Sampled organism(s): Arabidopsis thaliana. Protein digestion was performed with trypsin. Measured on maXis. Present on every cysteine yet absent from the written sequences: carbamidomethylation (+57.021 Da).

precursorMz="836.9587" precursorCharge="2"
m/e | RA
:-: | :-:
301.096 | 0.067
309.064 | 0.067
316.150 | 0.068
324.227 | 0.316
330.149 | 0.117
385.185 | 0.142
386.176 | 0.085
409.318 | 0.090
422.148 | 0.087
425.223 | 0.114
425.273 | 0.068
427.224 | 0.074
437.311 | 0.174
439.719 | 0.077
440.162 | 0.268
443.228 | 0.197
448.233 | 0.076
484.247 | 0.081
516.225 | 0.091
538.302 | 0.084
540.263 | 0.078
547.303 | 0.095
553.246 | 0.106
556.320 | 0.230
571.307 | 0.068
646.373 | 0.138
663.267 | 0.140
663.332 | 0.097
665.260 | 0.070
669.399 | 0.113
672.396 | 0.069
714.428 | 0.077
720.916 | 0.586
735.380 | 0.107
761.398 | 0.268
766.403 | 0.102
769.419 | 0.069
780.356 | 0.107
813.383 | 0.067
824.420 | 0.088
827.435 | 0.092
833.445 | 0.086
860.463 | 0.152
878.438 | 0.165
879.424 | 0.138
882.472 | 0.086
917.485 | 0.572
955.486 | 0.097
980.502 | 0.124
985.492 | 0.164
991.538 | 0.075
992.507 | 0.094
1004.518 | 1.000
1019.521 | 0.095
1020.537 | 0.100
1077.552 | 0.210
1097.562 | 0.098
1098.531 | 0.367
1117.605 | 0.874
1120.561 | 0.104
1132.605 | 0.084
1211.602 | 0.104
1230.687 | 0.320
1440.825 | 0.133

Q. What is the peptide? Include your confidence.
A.
1. TMPLILSGVDVVAMAR (confidence 0.99)

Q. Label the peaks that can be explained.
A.
448.233: y4
547.303: y5
646.373: y6
761.398: y7
860.463: y8
917.485: y9
1004.518: y10
1117.605: y11
1230.687: y12
672.396: y13 2+
1440.825: y14
720.916: y14 2+
330.149: b3
443.228: b4
556.320: b5
669.399: b6
425.223: b4-H2O
538.302: b5-H2O
324.227: internal PLI
437.311: internal PLIL

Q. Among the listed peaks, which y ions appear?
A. y4, y5, y6, y7, y8, y9, y10, y11, y12, y13 and y14.

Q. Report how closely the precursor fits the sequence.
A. That is an error of -1.4 ppm, since the calculated m/z is 836.9599.

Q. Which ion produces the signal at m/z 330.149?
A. For m/z 330.149, the assignment is b3: the first 3 residues (TMP), charge 1+.